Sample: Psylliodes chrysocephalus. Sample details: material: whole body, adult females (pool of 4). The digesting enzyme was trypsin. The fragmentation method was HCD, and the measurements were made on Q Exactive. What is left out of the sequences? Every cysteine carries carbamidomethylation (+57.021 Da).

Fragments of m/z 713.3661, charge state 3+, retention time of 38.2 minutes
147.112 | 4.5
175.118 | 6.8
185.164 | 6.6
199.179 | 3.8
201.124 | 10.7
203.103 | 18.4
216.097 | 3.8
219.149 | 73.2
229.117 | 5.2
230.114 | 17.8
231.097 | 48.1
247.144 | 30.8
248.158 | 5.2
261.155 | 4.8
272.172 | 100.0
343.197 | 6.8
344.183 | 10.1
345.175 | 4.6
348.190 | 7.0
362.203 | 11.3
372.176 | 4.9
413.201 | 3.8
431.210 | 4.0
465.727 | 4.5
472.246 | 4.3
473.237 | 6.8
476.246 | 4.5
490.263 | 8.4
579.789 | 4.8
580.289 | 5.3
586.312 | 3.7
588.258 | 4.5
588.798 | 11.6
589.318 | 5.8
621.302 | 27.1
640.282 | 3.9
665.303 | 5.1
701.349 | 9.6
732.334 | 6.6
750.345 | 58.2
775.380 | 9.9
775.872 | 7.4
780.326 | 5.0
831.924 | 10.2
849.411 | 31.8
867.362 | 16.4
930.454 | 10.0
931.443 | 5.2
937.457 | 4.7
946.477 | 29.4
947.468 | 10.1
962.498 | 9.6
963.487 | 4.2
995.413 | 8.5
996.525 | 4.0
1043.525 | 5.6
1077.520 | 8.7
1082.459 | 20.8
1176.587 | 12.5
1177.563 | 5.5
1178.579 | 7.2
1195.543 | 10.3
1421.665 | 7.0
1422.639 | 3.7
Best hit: FVTQIKDQTDLVEMQNTK, 99%
Mods: none | Chemical formula: C92H152N24O32S | Mass error: +1.8 ppm | Explained intensity: 55% | From protein: Titin (PSYICH_LOCUS13344, A0A9P0D1M7) | Location: 3936-3953 | Protein's organism: Psylliodes chrysocephalus | Observed mass: 2137.076 Da | Order taken from the database: F1-V2, D7-Q8
Interpreted peaks: {"147.112": "y1", "248.158": "y2", "362.203": "y3", "490.263": "y4", "621.302": "y5", "750.345": "y6", "849.411": "y7", "962.498": "y8", "1077.520": "y9", "1178.579": "y10", "1421.665": "y12", "775.380": "y13(2+)", "831.924": "y14(2+)", "946.477": "y16(2+)", "247.144": "b2", "348.190": "b3", "476.246": "b4", "1176.587": "b10", "588.798": "b10(2+)", "345.175": "y3-17", "472.246": "y4-18", "473.237": "y4-17", "732.334": "y6-18", "579.789": "b10-18(2+)", "580.289": "b10-17(2+)", "937.457": "b16-17(2+)", "219.149": "a2", "201.124": "internal-VT", "216.097": "internal-NT", "229.117": "internal-DL", "230.114": "internal-TQ", "343.197": "internal-TQI"}